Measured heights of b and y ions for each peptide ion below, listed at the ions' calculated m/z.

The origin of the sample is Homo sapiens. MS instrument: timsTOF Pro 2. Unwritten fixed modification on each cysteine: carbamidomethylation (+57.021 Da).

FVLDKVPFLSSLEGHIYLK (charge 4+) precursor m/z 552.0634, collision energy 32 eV
337.205 60 y5(2+)
423.260 96 y3
486.779 100 y8(2+)
530.295 54 y9(2+)
536.344 27 y4
573.811 64 y10(2+)
603.350 59 b5
630.353 33 y11(2+)
673.403 31 y5
702.419 33 b6
730.425 64 y6
752.414 60 y13(2+)
799.471 43 b7
801.948 44 y14(2+)
859.467 62 y7
865.996 36 y15(2+)
946.540 44 b8
972.551 50 y8
980.051 13 y17(2+)
1059.583 30 y9
1146.615 47 y10
1259.699 25 y11
1406.768 30 y12

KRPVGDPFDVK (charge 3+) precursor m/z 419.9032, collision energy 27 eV
246.181 100 y2
285.203 41 b2
303.168 76 y5(2+)
361.208 49 y3
481.325 30 b4
506.764 34 b9(2+)
508.277 25 y4
538.346 24 b5
605.329 52 y5
653.373 76 b6
720.356 18 y6
750.426 15 b7
777.378 53 y7
897.494 15 b8
1012.521 20 b9

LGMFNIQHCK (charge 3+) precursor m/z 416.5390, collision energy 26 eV
307.143 48 y2
400.198 96 y6(2+)
444.202 33 y3
473.732 92 y7(2+)
567.763 61 y9(2+)
572.261 62 y4
685.345 84 y5
799.388 100 y6
946.456 35 y7

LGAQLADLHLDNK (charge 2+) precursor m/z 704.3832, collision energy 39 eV
370.208 54 b4
376.183 51 y3
483.293 49 b5
489.267 67 y4
554.330 54 b6
626.326 59 y5
669.357 22 b7
739.410 41 y6
782.441 59 b8
854.437 60 y7
919.500 61 b9
925.474 100 y8
1032.584 52 b10
1038.558 46 y9
1147.611 39 b11
1166.616 54 y10
1237.654 13 y11

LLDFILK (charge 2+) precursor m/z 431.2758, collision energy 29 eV
260.197 43 y2
342.202 44 b3
373.281 50 y3
489.271 55 b4
520.349 44 y4
602.355 29 b5
635.376 100 y5
748.460 87 y6

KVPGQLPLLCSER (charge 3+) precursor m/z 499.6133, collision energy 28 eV
510.303 53 b5
551.224 100 y4
664.308 96 y5
777.392 86 y6
833.524 65 b8
874.445 83 y7

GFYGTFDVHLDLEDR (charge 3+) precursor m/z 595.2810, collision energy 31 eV
368.160 100 b3
498.759 47 y8(2+)
556.273 59 y9(2+)
629.807 66 y10(2+)
680.331 33 y11(2+)
708.841 56 y12(2+)
760.384 27 y6
790.373 45 y13(2+)
897.442 36 y7
996.511 29 y8
1111.538 26 y9

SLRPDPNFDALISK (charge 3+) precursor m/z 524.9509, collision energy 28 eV
333.682 50 b6(2+)
347.229 29 y3
357.224 76 b3
390.704 43 b7(2+)
454.277 26 b4
460.313 30 y4
464.238 42 b8(2+)
502.774 52 y9(2+)
521.751 62 b9(2+)
531.350 65 y5
569.304 100 b5
646.377 74 y6
666.357 19 b6
686.865 33 y12(2+)
780.400 36 b7
793.445 84 y7
907.488 74 y8
927.468 23 b8
1004.541 19 y9
1042.495 26 b9
1113.532 20 b10
1119.568 47 y10